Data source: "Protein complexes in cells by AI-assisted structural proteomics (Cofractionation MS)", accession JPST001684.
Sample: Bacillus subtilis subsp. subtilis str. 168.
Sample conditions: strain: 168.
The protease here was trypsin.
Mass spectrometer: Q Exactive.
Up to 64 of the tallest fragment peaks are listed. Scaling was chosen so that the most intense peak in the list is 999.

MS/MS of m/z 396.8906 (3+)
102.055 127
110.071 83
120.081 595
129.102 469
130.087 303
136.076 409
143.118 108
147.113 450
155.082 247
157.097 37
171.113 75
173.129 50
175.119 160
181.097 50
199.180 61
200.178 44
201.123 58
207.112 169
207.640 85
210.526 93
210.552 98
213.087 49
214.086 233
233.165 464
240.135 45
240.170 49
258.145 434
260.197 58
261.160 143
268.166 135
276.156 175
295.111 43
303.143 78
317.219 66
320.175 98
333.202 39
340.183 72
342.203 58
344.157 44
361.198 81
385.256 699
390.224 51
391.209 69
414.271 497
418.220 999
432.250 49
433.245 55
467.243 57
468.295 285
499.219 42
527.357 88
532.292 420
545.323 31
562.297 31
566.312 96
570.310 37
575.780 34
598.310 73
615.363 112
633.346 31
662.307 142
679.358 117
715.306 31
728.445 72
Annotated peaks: b(4)+ 418.220, immonium F 120.081, y(4)+ 414.271, y(1)-H2O+ 129.102, y(1)+ 147.113, y(1)-NH3+ 130.087, b(6)+ 662.307, LPG internal 268.166, y(5)+ 527.357, y(4)++ 207.640, b(3)+ 361.198, b(6)-CH4SO+ 598.310, y(3)+ 317.219, y(2)+ 260.197, a(4)+ 390.224, a(3)+ 333.202
Match: RGFGPM[Oxidation]LPGIK
Confidence in the match: 0.99
Mods: oxidation on M6
Calculated monoisotopic mass: 1187.6485 Da
Explained intensity: 40%
From protein: Ornithine aminotransferase (rocD, P38021)
Residues: 162-172
Neutral mass: 1187.650 Da
Residues whose order the peaks leave open: R1-F3, P5-M6